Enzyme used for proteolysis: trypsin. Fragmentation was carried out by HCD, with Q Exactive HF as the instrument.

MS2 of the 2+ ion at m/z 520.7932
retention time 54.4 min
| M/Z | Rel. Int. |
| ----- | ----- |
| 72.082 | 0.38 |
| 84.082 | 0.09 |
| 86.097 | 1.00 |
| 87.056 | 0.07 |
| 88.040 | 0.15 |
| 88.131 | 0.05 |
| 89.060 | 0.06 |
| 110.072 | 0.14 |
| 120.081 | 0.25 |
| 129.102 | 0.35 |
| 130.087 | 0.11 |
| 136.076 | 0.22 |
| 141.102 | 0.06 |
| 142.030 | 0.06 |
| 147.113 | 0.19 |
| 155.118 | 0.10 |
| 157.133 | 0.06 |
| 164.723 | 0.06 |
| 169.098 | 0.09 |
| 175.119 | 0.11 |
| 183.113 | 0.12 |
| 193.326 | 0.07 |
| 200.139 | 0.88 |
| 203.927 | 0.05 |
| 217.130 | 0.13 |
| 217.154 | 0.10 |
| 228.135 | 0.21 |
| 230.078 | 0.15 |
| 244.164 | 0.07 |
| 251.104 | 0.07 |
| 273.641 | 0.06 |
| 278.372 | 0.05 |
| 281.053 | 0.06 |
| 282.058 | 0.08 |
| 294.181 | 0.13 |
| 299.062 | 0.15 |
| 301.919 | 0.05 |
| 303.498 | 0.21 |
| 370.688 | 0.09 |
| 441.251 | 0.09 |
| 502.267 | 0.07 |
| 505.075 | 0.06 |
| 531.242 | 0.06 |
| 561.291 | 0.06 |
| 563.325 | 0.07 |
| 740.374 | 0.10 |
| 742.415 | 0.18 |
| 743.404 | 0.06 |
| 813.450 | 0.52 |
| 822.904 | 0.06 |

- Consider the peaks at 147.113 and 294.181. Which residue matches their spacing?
  Peak-to-peak difference 147.068; matches phenylalanine (F), residue mass 147.068.

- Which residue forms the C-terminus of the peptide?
  It is lysine (K).

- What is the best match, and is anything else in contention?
  NIASLTFFK 98%

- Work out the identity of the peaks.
  84.08 (immonium K-NH3), 86.10 (immonium L/I), 87.06 (a1), 120.08 (immonium F), 129.10 (y1-H2O), 130.09 (y1-NH3), 147.11 (y1), 200.14 (a2), 228.14 (b2), 294.18 (y2), 441.25 (y3), 742.42 (y6), 813.45 (y7)

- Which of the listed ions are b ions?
  b2.

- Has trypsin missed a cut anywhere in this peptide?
  It has none.

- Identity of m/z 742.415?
  That's y6 at m/z 742.415, in other words the last 6 residues (SLTFFK), charge 1+.